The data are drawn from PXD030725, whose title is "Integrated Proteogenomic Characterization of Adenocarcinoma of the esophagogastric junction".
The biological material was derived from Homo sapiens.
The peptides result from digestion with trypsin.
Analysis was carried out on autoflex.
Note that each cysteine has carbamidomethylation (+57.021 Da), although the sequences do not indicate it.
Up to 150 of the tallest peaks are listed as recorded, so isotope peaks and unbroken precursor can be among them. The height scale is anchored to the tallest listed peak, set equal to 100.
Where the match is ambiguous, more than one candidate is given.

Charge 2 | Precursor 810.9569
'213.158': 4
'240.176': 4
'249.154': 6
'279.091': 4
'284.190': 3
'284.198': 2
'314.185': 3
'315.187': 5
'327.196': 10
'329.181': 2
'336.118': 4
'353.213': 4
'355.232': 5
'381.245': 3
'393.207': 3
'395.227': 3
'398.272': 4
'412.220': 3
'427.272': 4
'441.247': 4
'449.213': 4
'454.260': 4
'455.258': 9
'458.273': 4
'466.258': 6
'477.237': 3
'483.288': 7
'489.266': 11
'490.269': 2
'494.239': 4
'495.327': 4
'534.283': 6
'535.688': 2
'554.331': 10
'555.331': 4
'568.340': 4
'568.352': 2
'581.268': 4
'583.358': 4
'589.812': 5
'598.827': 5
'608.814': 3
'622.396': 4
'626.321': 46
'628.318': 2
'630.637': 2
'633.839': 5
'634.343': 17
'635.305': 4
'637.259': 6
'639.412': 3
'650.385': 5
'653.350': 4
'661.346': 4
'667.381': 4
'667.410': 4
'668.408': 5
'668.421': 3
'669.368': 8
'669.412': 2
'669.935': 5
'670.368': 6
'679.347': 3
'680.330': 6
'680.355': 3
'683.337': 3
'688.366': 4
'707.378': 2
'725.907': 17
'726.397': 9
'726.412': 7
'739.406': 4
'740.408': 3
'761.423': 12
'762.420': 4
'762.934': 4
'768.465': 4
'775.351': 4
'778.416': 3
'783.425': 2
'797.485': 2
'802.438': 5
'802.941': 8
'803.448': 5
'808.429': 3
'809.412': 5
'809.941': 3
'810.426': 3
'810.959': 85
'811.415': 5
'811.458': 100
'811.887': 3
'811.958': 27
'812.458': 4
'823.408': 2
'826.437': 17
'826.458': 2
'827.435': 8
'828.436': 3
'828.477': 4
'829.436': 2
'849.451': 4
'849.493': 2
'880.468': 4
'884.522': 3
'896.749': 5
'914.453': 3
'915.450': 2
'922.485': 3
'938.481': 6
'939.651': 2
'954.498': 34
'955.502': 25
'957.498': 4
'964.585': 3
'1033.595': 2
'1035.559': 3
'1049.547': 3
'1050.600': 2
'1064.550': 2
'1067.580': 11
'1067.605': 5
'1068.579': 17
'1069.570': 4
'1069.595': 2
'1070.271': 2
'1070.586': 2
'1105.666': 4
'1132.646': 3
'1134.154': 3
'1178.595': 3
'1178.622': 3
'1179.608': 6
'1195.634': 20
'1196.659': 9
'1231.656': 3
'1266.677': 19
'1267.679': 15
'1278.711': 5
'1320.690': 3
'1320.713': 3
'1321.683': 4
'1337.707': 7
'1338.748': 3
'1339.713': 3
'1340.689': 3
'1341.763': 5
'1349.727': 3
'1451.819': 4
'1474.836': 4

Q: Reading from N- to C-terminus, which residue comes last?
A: Lysine, K.

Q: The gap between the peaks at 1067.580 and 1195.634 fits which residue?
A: Here the gap is 128.054, a match for glutamine (Q) with its residue mass of 128.059.

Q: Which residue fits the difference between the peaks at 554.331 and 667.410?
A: The two peaks differ by 113.079; this matches leucine or isoleucine (L/I), residue mass 113.084.

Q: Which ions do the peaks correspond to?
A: 489.266 = y4; 626.321 = y5; 739.406 = y6; 826.437 = y7; 954.498 = y8; 1067.580 = y9; 1195.634 = y10; 1266.677 = y11; 633.839 = y11^2; 1337.707 = y12; 669.368 = y12^2; 725.907 = y13^2; 761.423 = y14^2; 284.198 = b3; 355.232 = b4; 554.331 = b6; 667.410 = b7; 1132.646 = b11; 688.366 = b13^2; 808.429 = y7-H2O; 1178.622 = y10-NH3; 589.812 = y10-NH3^2; 1320.690 = y12-NH3; 650.385 = b7-NH3; 639.412 = a7; 802.438 = prec-NH3^2; 810.959 = prec^2; 329.181 = int. LQS; 490.269 = y4 M+1; 555.331 = b6 M+1; 726.412 = y13^2 M+1; 740.408 = y6 M+1; 802.941 = prec-NH3^2 M+1; 803.448 = prec-NH3^2 M+2; 811.458 = prec^2 M+1; 811.958 = prec^2 M+2; 812.458 = prec^2 M+3; 827.435 = y7 M+1; 828.436 = y7 M+2; 829.436 = y7 M+3; 955.502 = y8 M+1; 1267.679 = y11 M+1; 1321.683 = y12-NH3 M+1

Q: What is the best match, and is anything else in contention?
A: {"VALAAQLQSIHENVK": "almost certain"}